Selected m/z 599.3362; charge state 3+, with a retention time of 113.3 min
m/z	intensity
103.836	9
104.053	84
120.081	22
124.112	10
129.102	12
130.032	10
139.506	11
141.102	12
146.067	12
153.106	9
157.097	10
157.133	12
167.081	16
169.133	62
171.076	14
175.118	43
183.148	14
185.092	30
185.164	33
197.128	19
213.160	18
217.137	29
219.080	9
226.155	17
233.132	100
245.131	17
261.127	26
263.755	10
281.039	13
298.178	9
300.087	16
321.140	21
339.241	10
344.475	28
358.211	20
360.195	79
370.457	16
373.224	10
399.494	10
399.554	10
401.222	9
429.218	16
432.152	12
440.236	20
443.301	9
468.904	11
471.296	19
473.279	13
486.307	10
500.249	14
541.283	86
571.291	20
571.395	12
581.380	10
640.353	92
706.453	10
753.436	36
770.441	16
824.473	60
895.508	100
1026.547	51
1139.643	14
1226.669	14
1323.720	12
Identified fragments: 175.118 = y1; 440.236 = y3; 541.283 = y4; 640.353 = y5; 753.436 = y6; 824.473 = y7; 895.508 = y8; 1026.547 = y9; 1139.643 = y10; 1226.669 = y11; 1323.720 = y12; 261.127 = b2; 360.195 = b3; 473.279 = b4; 770.441 = b7; 197.128 = b2-CH4SO; 706.453 = b7-CH4SO; 233.132 = a2; 157.097 = internal PS-CO; 167.081 = internal PS-H2O; 185.092 = internal PS; 185.164 = internal LV-CO; 213.160 = internal LV; 217.137 = internal LM-CO; 245.131 = internal LM; 298.178 = internal LPS; 429.218 = internal PSLM; 571.291 = internal PSLMAA; 104.053 = immonium M
Best match: M(+15.99)LVLPSLMAAIVTQHR
Probability: 0.99
Competing matches: none found
Mods: oxidation on M1; Elemental formula: C79H138N22O21S2; Calculated mass: 1794.9848 Da; Precursor error: +1.1 ppm; Explained intensity: 68%; Bond coverage: 13 of 15; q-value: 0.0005; Protein match: Glycerol-3-phosphate acyltransferase (plsB, P58130); Neutral mass: 1794.987 Da; Termini: one end was not made by the enzyme; Order not shown by the fragments: M1-L2, Q14-H15

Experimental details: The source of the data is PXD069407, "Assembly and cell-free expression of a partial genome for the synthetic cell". Protease: trypsin. Spectra from Q Exactive.